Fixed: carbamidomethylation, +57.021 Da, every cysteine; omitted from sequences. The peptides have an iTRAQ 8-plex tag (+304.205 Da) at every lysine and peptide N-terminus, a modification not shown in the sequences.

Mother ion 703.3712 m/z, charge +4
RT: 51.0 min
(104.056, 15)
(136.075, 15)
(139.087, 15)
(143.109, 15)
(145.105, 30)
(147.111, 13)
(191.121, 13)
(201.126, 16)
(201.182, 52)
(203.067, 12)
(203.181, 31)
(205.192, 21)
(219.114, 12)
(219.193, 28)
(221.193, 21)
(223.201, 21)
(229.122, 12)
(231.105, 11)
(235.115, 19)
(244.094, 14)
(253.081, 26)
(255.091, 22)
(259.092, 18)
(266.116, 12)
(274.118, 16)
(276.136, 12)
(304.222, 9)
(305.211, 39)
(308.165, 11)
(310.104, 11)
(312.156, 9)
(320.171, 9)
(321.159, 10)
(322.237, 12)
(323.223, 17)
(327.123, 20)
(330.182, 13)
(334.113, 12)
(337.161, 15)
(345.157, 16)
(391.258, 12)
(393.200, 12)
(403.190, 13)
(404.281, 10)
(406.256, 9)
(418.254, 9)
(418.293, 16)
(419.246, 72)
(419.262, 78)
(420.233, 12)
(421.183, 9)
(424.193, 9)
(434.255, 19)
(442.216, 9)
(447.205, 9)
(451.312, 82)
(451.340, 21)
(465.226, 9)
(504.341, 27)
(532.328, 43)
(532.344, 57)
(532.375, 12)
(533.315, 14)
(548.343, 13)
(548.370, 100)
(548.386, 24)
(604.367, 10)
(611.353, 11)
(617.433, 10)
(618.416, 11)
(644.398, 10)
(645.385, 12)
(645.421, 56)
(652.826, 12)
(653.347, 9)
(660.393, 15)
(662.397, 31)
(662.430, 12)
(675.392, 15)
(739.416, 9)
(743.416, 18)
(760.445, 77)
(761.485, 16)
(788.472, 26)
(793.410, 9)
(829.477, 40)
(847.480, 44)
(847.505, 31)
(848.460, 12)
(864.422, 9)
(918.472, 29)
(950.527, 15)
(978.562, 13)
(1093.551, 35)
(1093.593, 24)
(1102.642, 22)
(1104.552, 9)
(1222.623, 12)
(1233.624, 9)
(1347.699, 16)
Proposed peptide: NLIDSMDQTAFAGFSFVNPK (probable, 90%)
Mods: only the fixed ones | Elemental formula: C113[13C]14H196N30[15N]2O37S | Theoretical neutral mass: 2809.4570 Da | Precursor mass error: -0.5 ppm | Matched intensity: 36% | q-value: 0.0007 | From protein: protein kinase C (PRKCQ, A0ABI7YZR1) | Protein positions: 686-705
Assignments: {"276.136": "internal FAG", "305.211": "whole tag", "391.258": "a1", "419.262": "b1", "451.312": "y1", "504.341": "a2", "532.344": "b2", "548.370": "y2", "617.433": "a3", "644.398": "y3-H2O", "645.385": "y3-NH3", "645.421": "b3", "743.416": "b4-NH3", "760.445": "b4", "761.485": "y4", "829.477": "b5-H2O", "847.480": "b5", "978.562": "y6-NH3", "1093.551": "b7"}

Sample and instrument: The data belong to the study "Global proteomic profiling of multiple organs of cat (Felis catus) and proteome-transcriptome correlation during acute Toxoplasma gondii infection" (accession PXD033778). Sample: Felis catus. Sample details: time: 7 days post-infection. Proteolysis: trypsin. Mass spectrometer: TripleTOF 5600.